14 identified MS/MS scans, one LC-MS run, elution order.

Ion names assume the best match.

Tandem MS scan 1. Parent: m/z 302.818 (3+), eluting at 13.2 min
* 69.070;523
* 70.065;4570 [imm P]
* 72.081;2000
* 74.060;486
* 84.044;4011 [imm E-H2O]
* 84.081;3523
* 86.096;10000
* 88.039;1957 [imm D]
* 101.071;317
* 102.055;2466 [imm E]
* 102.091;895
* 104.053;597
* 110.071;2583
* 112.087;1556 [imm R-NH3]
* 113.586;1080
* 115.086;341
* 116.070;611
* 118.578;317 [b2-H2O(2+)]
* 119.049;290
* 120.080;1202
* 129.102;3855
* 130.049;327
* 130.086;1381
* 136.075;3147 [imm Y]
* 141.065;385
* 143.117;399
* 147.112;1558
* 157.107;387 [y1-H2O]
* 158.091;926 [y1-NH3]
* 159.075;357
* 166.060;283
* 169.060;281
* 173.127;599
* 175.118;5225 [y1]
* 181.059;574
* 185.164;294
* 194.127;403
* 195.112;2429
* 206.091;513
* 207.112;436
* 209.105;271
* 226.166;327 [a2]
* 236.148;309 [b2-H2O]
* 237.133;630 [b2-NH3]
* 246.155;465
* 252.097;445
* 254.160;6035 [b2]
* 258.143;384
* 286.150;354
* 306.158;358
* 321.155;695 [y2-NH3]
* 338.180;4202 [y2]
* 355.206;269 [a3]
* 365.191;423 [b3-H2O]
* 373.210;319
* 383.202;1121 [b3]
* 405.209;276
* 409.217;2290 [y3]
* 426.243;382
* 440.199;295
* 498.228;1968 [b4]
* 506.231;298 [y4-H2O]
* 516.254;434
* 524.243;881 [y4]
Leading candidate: RPEDAYR, 99%
Bond coverage: 5 of 6 | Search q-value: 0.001

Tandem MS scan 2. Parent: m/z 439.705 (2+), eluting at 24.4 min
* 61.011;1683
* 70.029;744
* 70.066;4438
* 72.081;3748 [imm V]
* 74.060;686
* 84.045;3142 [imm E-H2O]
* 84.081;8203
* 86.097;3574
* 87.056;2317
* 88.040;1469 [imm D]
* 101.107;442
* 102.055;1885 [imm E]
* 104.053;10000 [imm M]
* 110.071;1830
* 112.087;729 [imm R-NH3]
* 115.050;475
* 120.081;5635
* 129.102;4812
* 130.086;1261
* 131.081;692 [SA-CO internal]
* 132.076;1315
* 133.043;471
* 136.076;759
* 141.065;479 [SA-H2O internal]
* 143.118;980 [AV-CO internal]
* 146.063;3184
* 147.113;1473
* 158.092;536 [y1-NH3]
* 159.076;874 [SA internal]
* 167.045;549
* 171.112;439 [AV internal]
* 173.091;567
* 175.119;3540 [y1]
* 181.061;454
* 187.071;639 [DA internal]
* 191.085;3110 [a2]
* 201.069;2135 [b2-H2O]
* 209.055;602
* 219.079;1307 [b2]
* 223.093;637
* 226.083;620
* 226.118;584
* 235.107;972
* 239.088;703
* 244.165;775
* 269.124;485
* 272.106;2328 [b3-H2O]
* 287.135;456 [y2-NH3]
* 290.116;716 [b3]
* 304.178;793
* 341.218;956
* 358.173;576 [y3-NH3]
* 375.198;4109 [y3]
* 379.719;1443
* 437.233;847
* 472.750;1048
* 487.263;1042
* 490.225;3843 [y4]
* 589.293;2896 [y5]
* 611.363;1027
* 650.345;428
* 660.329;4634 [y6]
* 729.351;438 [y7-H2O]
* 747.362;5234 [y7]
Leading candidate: MSAVDAER, 99%
Bond coverage: 6 of 7 | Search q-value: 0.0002

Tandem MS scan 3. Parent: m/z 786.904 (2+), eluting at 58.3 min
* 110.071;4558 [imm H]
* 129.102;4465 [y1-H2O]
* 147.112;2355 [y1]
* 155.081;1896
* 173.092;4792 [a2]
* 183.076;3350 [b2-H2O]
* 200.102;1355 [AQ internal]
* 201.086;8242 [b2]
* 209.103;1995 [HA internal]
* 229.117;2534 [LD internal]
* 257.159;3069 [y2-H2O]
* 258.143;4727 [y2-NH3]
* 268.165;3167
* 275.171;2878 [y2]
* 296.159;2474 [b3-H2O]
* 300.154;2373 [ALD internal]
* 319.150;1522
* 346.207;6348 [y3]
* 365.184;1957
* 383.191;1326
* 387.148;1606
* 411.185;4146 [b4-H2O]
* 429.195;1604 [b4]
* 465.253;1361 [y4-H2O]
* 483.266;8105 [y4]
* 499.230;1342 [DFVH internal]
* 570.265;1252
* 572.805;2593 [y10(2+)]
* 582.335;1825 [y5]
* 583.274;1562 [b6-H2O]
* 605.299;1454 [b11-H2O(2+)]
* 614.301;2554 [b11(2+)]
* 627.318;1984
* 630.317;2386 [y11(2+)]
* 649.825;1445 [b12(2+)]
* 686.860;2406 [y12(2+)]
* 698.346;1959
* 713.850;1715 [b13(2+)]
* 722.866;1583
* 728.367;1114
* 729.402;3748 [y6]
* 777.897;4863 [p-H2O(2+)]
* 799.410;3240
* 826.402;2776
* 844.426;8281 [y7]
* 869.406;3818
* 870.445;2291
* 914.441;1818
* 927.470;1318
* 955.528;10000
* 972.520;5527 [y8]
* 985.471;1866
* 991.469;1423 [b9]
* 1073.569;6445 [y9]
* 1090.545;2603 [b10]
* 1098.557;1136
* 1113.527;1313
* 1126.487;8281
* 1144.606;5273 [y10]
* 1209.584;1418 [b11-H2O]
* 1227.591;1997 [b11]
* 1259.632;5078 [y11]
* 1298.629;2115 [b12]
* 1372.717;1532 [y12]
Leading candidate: EALDATKDFVHAQK, 99%
Bond coverage: 12 of 13 | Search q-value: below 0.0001 | Protein: ATP synthase subunit b (MEDL_26226, A0A8S3S1F7)

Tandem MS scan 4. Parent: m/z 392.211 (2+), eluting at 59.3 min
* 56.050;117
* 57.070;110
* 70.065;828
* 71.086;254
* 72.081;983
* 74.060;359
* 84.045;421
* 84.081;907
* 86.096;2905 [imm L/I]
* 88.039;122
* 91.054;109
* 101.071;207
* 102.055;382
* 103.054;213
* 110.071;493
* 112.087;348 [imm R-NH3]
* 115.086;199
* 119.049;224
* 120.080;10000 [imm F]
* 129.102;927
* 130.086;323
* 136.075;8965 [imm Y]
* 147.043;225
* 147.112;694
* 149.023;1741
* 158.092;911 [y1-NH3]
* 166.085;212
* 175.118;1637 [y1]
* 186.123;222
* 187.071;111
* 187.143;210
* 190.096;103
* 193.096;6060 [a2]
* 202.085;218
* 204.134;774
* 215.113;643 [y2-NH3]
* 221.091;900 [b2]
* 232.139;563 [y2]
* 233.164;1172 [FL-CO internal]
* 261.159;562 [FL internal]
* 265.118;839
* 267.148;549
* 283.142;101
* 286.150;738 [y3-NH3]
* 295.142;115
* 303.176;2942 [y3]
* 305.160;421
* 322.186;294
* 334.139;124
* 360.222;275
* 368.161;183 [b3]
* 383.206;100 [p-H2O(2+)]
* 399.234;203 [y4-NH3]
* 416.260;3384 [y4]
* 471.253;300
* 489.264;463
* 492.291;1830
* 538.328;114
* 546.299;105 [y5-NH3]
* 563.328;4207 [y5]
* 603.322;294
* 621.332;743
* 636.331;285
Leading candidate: GYFLAGR, 99%
Bond coverage: 5 of 6 | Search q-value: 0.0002

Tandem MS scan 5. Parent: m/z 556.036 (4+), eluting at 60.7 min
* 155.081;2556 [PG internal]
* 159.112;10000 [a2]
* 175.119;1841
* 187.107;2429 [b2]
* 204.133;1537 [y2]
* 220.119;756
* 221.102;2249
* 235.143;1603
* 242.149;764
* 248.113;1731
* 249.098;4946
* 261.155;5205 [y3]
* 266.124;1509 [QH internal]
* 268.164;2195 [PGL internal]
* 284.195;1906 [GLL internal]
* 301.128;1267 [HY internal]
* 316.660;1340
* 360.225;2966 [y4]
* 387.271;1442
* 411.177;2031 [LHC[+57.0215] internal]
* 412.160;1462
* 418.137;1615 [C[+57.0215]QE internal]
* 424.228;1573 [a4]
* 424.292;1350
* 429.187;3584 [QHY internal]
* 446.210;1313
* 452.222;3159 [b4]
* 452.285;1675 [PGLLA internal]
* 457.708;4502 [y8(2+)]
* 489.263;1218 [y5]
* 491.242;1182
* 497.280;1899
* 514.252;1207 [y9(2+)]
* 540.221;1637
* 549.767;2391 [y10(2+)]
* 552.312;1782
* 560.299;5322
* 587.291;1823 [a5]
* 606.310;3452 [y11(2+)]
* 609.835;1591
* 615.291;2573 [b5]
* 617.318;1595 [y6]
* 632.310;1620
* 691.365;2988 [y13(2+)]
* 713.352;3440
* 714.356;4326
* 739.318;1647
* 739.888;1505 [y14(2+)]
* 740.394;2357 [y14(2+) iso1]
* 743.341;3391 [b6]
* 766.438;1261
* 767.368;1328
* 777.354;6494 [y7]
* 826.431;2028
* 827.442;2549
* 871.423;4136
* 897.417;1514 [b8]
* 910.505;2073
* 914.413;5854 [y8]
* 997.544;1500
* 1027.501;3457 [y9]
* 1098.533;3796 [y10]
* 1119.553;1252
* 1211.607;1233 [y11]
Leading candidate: SVQHYQPGLLALHC[+57.0215]QEVGGK, 99%
Bond coverage: 16 of 19 | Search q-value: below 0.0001 | Protein: inositol-polyphosphate 5-phosphatase (MEDL_15374, A0A8S3QWF1)

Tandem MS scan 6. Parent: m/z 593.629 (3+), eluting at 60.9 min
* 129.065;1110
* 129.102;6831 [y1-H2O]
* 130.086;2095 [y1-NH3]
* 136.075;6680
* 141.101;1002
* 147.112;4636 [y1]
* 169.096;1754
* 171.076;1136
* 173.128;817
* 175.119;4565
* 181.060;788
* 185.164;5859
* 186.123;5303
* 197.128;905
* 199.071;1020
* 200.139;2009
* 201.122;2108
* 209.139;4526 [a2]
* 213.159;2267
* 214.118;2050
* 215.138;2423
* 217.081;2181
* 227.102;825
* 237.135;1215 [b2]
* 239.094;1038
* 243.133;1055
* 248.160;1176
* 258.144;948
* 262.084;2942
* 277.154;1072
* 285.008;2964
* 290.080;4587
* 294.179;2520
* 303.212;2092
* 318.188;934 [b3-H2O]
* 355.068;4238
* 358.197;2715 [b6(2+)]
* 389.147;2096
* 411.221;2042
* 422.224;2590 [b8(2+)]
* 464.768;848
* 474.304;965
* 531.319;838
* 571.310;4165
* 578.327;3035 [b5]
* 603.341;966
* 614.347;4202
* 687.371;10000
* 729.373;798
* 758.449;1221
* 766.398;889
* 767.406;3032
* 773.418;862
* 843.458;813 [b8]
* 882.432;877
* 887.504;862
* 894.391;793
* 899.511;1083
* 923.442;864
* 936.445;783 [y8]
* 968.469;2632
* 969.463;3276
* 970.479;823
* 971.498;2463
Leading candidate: HVVIEHAGLLDADDM[+15.9949]K, 90%
Bond coverage: 5 of 15 | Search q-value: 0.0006 | Protein: SRCR domain-containing protein (MEDL_37371, A0A8S3T0M2)

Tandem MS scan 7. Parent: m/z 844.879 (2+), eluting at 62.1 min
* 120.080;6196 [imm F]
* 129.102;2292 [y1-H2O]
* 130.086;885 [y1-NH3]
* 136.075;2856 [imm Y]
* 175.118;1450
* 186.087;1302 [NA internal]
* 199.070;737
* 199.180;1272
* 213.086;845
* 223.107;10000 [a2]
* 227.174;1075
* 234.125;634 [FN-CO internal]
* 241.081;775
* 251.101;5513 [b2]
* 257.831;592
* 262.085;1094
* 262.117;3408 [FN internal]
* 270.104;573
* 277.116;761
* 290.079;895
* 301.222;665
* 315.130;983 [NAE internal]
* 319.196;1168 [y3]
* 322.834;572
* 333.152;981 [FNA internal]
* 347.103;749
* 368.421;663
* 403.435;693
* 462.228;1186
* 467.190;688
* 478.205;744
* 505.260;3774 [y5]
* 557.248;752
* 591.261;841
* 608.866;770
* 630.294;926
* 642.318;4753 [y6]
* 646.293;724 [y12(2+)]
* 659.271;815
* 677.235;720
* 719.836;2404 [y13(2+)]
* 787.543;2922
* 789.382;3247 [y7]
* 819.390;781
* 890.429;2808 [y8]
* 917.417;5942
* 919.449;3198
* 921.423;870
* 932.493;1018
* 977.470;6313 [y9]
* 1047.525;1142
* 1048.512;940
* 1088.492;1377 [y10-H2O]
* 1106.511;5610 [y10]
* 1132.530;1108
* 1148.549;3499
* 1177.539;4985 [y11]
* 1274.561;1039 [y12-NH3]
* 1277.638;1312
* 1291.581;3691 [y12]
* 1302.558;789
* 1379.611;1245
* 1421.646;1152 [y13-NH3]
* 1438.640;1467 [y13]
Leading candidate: SYFNAESTFHGETAK, 99%
Bond coverage: 10 of 14 | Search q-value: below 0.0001

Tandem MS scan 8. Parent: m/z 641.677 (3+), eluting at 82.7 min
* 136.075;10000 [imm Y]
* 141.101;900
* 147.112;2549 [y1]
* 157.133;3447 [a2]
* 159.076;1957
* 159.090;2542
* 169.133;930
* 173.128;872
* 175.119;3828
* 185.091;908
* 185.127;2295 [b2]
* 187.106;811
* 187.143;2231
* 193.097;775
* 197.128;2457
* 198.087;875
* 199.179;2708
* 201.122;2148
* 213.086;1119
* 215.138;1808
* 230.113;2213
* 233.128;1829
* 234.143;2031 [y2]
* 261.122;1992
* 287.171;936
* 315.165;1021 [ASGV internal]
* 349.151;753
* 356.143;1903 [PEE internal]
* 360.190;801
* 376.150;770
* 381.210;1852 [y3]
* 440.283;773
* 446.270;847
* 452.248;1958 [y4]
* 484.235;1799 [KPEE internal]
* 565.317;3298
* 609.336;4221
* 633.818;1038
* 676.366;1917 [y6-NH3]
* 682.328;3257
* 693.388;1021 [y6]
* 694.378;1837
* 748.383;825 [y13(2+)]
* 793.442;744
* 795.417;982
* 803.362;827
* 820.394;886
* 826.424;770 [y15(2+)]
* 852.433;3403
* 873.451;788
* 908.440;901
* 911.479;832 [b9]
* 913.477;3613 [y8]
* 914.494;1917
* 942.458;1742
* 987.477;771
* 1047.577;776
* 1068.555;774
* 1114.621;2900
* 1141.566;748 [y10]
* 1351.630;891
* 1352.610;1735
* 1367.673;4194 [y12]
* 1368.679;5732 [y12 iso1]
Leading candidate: IASGVKPEEVGYQLAFSK, 99%
Bond coverage: 12 of 17 | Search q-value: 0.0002

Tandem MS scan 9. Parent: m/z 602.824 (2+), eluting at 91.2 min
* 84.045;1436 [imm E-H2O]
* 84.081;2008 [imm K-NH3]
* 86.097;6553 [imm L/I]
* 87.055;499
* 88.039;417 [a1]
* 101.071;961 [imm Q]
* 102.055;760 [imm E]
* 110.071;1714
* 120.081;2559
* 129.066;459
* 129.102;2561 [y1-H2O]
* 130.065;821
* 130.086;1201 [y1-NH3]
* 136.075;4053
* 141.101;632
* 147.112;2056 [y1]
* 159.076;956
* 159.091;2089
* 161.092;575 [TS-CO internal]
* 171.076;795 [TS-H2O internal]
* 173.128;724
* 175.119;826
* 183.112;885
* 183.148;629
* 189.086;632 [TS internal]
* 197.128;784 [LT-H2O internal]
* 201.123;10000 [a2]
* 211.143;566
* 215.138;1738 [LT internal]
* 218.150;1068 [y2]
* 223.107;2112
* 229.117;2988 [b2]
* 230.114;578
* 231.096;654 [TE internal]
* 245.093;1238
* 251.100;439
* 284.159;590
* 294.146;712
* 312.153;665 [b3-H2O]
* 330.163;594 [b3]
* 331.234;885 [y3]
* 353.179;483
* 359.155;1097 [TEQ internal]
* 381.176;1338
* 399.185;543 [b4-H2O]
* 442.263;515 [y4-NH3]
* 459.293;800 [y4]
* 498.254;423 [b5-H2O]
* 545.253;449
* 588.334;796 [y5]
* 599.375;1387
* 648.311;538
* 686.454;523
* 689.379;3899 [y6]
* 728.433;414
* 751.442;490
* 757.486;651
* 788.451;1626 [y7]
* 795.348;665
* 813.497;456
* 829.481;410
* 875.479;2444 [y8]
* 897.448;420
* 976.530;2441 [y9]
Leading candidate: DLTSVTEQLAK, 99%
Bond coverage: 9 of 10 | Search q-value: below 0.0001 | Protein: RANGAP1 (MEDL_33489, A0A8S3SIB2)

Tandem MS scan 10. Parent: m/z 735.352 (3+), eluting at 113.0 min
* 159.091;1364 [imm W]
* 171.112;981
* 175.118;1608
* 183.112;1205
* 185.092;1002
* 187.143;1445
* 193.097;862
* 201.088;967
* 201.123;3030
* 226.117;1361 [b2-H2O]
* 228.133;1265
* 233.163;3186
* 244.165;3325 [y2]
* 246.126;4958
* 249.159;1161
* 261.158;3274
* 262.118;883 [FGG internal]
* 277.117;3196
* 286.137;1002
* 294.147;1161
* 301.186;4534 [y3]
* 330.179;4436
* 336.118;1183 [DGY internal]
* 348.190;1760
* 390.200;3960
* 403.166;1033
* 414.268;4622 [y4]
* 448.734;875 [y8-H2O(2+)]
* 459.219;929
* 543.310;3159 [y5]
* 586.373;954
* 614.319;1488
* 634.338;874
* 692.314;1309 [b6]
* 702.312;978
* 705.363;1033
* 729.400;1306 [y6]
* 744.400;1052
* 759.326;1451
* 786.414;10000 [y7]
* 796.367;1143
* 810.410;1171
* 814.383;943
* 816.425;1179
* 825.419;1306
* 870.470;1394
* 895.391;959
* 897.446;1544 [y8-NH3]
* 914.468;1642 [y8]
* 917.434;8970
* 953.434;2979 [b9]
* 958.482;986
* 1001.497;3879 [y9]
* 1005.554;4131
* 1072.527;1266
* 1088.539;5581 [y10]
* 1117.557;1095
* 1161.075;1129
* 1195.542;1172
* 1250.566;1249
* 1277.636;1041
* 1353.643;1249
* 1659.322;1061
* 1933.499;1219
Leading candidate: DKDGYIFGGYSSQGWELGPK, 90%
Bond coverage: 11 of 19 | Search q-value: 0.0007

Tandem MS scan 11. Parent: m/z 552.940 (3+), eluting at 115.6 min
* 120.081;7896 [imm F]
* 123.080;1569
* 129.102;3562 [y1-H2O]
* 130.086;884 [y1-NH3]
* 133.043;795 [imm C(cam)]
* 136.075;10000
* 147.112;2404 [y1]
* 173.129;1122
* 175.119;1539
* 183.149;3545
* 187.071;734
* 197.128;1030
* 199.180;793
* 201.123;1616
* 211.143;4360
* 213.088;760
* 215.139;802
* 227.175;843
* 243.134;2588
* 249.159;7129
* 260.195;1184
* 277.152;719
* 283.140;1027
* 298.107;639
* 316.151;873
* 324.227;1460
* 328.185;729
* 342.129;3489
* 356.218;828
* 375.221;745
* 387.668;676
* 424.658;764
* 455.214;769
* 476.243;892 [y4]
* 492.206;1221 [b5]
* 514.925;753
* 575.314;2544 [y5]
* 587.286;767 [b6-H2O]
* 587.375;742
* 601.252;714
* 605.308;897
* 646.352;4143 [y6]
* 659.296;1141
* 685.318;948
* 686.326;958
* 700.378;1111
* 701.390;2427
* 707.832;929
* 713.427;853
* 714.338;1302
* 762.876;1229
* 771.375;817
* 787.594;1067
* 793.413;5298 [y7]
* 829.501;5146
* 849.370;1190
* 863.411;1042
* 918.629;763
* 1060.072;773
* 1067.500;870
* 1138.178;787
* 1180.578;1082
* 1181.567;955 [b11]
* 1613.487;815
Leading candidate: TGEGFLC[+57.0215]VFAVNNTK, 90%
Bond coverage: 6 of 14 | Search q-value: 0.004

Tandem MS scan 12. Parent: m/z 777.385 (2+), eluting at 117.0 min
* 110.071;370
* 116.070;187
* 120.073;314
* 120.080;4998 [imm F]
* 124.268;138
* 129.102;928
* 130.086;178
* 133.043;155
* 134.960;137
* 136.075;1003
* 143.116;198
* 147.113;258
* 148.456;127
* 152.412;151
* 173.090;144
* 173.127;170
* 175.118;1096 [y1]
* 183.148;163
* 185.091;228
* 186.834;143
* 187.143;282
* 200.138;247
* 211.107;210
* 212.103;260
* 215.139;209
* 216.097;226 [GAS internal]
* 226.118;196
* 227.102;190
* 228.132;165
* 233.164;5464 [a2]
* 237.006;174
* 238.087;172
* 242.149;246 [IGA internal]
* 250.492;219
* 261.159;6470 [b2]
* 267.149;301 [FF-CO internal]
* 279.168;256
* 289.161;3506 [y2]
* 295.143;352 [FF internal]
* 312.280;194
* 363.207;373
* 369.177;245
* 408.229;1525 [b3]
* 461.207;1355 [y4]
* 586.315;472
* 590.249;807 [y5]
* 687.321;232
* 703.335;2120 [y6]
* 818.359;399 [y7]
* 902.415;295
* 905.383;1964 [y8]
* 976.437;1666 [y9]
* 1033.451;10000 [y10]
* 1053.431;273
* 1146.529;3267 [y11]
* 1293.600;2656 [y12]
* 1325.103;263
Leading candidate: IFFIGASDLEGDNR, 99%
Bond coverage: 11 of 13 | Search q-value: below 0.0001 | Protein: C-type lectin domain-containing protein (MEDL_18672, A0A8S3RBN3)

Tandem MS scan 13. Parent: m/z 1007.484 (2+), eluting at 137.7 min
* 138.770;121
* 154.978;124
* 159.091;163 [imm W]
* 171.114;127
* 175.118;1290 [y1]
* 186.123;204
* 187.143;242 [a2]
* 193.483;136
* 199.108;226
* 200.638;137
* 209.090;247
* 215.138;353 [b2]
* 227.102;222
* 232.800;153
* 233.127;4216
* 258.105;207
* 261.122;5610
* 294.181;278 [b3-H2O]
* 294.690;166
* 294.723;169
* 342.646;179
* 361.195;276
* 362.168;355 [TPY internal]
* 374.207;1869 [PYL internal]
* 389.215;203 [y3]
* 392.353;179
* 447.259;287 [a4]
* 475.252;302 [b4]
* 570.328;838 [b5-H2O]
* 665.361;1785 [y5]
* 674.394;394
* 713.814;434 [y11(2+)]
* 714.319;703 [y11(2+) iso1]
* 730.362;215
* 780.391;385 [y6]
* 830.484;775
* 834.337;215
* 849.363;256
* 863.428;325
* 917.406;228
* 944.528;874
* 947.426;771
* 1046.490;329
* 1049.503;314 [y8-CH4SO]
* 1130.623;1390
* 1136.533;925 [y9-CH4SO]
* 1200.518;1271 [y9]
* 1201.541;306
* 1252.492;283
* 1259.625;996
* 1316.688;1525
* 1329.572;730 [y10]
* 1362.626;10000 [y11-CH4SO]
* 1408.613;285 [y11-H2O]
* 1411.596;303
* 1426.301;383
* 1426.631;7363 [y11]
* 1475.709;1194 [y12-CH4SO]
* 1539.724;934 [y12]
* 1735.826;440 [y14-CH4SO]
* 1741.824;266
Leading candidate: LTPYLPESWM[+15.9949]DYLVDR, 99%
Bond coverage: 9 of 15 | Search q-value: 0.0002 | Protein: E1.1.1.30 (MEDL_7977, A0A8S3QE46)

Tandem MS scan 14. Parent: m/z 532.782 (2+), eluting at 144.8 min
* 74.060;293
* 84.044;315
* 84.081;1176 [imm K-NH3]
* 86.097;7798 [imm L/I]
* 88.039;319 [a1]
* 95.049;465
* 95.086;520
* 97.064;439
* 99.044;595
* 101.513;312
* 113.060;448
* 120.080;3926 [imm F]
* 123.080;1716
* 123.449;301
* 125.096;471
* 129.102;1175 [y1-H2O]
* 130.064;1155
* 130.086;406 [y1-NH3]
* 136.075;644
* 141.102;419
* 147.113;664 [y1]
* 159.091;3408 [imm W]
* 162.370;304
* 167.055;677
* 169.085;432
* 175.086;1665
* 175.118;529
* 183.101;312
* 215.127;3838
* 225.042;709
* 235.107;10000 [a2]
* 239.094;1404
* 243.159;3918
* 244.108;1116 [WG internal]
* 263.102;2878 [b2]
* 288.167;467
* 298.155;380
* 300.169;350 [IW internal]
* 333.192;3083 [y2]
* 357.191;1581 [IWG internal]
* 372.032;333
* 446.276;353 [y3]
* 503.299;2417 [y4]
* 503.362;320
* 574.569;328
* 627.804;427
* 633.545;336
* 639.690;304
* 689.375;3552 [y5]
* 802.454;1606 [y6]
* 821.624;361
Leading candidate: DFIWGLWK, 99%
Bond coverage: 6 of 7 | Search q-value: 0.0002

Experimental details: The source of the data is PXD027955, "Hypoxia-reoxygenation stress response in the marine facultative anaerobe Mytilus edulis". Taxonomy: Mytilus edulis. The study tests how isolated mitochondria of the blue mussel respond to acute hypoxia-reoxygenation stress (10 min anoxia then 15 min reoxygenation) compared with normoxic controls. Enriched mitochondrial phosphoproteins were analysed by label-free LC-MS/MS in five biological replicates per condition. Experimental condition: material: digestive gland mitochondria; extract: phosphoprotein enrichment; treatment: normoxic control. Protease for the digest: trypsin. Spectra from Q Exactive.